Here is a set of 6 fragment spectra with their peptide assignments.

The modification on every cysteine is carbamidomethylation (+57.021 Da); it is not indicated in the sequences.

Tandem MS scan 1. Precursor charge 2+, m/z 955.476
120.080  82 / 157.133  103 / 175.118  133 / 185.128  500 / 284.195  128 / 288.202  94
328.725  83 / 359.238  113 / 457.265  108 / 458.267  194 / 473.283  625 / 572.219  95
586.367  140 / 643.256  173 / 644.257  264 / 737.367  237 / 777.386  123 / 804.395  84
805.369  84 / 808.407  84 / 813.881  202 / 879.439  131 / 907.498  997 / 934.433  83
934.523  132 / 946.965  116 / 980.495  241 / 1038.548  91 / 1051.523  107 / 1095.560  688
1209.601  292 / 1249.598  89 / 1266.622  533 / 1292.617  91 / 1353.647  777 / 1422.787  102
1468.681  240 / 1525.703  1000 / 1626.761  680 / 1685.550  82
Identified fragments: 120.080 immonium F, 157.133 a2, 175.118 y1, 185.128 b2, 284.195 b3, 288.202 y2, 359.238 y3, 473.283 y4, 586.367 y5, 805.369 y16-NH3^2, 813.881 y16^2, 907.498 y8, 946.965 prec-NH3^2, 1095.560 y10, 1209.601 y11, 1249.598 y12-NH3, 1266.622 y12, 1353.647 y13, 1468.681 y14, 1525.703 y15, 1626.761 y16
Matches:
- IAVTGDSGNGMSSFINALR [near certain, 99%]

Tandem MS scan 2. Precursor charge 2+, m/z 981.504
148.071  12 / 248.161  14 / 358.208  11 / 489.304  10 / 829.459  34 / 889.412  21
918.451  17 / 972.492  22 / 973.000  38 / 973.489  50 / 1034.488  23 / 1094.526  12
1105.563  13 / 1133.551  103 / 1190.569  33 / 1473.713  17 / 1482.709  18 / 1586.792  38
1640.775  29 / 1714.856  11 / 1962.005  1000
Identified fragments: 248.161 y2, 358.208 y3-H2O, 489.304 y4, 829.459 y7, 972.492 prec-H2O^2, 973.000 prec-NH3^2, 1034.488 b9, 1105.563 a10, 1133.551 b10, 1190.569 b11, 1473.713 b13, 1586.792 b14, 1714.856 b15, 1962.005 prec
Matches:
- RQFASQANMVGPWIQTK [very likely, 90%]

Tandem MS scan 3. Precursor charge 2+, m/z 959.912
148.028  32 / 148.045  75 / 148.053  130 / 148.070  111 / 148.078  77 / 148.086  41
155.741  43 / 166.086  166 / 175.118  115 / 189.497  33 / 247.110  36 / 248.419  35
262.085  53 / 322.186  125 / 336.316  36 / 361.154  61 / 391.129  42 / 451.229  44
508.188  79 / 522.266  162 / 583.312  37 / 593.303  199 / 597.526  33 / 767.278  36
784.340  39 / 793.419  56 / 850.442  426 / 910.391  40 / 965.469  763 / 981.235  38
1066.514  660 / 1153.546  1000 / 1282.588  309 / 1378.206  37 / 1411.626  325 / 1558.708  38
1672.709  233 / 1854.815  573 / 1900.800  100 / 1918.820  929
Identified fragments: 247.110 b2, 361.154 b3, 391.129 int NM[+15.9949]E, 508.188 b4, 1066.514 y10, 1153.546 y11, 1282.588 y12, 1411.626 y13, 1672.709 y15, 1918.820 prec
Matches:
- VM[+15.9949]NM[+15.9949]EESNNGSLSAEFK [very likely, 90%]

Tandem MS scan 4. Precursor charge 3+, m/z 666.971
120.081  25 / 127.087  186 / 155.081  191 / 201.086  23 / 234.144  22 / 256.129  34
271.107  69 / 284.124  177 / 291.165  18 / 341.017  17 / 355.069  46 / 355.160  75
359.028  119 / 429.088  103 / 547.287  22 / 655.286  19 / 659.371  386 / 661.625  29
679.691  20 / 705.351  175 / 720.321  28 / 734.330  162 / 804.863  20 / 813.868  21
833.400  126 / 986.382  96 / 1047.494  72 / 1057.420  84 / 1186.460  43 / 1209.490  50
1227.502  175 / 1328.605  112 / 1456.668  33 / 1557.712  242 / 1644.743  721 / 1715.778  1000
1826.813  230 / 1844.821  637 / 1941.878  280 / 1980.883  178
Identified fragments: 127.087 a2, 155.081 b2, 201.086 int EA, 234.144 y2, 256.129 a3, 284.124 b3, 291.165 y3, 355.160 b4, 659.371 y7, 720.321 y15-NH3^2, 813.868 y17-H2O^2, 1047.494 y11, 1328.605 y14, 1456.668 y15, 1557.712 y16, 1644.743 y17, 1715.778 y18, 1826.813 y19-H2O, 1844.821 y19, 1941.878 y20
Matches:
- GPEASTQGSHGDTDPGLTGSK [near certain, 99%]

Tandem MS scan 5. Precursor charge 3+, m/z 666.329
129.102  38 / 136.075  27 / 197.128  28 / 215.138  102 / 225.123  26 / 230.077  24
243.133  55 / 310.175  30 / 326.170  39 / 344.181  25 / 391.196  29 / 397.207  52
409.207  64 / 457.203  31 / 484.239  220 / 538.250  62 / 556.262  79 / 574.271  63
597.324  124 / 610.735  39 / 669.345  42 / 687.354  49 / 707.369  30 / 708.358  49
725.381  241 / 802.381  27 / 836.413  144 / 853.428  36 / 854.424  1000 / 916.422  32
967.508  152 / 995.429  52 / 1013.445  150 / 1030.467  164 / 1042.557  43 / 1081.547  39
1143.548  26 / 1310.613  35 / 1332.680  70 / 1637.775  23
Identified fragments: 129.102 y1-H2O, 136.075 immonium Y, 215.138 a2, 225.123 b2-H2O, 230.077 int DN, 243.133 b2, 310.175 y2, 326.170 b3-H2O, 344.181 b3, 397.207 y3, 457.203 int IDNN, 484.239 y4, 556.262 b5-H2O, 574.271 b5, 597.324 y5, 669.345 b6-H2O, 687.354 b6, 707.369 y6-H2O, 708.358 y6-NH3, 725.381 y6, 802.381 b7, 836.413 y7-H2O, 854.424 y7, 916.422 b8, 967.508 y8, 1013.445 b9-NH3, 1030.467 b9, 1081.547 y9, 1143.548 b10, 1310.613 y11
Matches:
- ELTTEIDNNIEQISSYK [near certain, 99%]

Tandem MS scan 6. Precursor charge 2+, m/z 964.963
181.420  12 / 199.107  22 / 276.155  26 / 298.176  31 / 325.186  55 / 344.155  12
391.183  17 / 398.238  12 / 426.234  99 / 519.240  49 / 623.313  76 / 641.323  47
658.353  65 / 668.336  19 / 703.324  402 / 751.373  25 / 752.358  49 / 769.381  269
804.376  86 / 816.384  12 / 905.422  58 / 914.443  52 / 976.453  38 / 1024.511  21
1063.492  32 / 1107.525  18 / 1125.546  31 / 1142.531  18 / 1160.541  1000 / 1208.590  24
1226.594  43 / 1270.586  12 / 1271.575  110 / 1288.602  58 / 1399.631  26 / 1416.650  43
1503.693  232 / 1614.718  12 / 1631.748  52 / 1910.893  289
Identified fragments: 199.107 b2, 276.155 y2, 298.176 b3, 325.186 int PVQ, 344.155 int QSQ, 391.183 y3, 398.238 a4, 426.234 b4, 519.240 y5, 623.313 b6-H2O, 641.323 b6, 668.336 int PVQSQQ, 703.324 y7, 751.373 b7-H2O, 752.358 y15^2, 769.381 b7, 804.376 y8, 816.384 y16^2, 905.422 y9, 914.443 y18^2, 976.453 y10, 1024.511 b10, 1063.492 y11, 1107.525 b11-H2O, 1125.546 b11, 1142.531 y12-H2O, 1160.541 y12, 1208.590 b12-H2O, 1226.594 b12, 1270.586 y13-H2O, 1271.575 y13-NH3, 1288.602 y13, 1399.631 y14-NH3, 1416.650 y14, 1503.693 y15, 1614.718 y16-NH3, 1631.748 y16
Matches:
- TPVQSQQPSATTPSGADEK [near certain, 99%]

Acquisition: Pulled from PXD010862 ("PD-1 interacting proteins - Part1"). The analysed material came from Mus musculus. Enzyme used for proteolysis: trypsin. The instrument used was Orbitrap Fusion Lumos. Fragment peaks have been charge-reduced to 1+ wherever their charge could be determined.